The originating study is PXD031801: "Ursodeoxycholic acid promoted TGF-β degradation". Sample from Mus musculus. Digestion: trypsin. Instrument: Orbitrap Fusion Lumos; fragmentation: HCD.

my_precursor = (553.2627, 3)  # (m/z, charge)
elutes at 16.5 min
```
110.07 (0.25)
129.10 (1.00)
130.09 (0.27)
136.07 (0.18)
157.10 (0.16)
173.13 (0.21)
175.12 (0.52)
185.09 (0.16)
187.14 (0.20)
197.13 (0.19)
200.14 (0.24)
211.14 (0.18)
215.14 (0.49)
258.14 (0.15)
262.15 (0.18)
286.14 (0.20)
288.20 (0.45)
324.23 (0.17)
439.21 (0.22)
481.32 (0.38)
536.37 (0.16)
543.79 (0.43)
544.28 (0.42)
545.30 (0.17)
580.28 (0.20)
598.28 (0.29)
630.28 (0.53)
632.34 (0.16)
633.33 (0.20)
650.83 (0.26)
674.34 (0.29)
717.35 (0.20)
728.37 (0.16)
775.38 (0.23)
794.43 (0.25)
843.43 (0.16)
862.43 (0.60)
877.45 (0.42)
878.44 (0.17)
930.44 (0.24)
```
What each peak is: none made
Likeliest peptide: unidentified